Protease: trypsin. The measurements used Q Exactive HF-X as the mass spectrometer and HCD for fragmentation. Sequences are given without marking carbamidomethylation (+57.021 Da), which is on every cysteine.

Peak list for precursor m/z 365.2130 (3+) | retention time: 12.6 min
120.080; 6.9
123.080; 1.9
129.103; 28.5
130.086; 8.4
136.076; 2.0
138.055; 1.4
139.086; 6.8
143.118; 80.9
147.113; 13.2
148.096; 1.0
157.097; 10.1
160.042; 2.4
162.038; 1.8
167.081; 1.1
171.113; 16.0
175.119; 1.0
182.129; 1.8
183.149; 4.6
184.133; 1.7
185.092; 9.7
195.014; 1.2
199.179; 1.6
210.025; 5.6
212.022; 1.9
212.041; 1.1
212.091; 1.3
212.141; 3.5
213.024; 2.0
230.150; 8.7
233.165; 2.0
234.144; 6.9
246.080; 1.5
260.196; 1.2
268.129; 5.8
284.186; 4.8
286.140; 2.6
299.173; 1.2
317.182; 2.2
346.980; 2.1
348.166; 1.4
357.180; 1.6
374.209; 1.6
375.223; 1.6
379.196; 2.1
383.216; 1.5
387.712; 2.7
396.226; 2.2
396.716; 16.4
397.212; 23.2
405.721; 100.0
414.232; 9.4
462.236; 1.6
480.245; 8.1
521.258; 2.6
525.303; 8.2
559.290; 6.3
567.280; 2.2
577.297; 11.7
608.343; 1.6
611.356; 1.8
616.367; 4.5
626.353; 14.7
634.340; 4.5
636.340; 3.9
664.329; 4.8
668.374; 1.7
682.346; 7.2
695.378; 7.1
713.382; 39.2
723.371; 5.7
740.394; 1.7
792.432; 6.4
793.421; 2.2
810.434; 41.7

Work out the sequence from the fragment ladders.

The neutral mass is 1092.617 Da for the 3+ precursor at m/z 365.2130.

Reading from the C-terminal end, the y series starts at water plus a proton (19.018):
y1 147.113: +128.095 = K
y2 234.144: +87.031 = S
y3 397.212: +163.068 = Y
y4 525.303: +128.091 = K
y5 626.353: +101.050 = T
y6 713.382: +87.029 = S
y7 810.434: +97.052 = P
Delta (MH+ - last y): 283.19 = a stretch of undetermined residues

That gives [gap 283.19]PSTKYSK; these steps do not settle the rest.

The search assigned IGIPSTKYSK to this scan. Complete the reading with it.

- IGI: calculated 283.190, observed 283.19
The whole peptide comes to 1092.618 Da, against 1092.617 measured.

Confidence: very strong, 99%
Peak labels:
  147.113 y1
  234.144 y2
  397.212 y3
  525.303 y4
  626.353 y5
  713.382 y6
  810.434 y7
  405.721 y7 2+
  171.113 b2
  129.103 y1-H2O
  130.086 y1-NH3
  379.196 y3-H2O
  608.343 y5-H2O
  695.378 y6-H2O
  792.432 y7-H2O
  396.716 y7-H2O 2+
  143.118 a2
  157.097 int PS-CO
  167.081 int PS-H2O
  185.092 int PS
  212.141 int TK-H2O
  230.150 int TK
  268.129 int PST-H2O
  286.140 int PST
  299.173 int STK-H2O
  317.182 int STK
  414.232 int PSTK
  480.245 int STKY
  577.297 int PSTKY
  664.329 int PSTKYS
  136.076 Imm-Y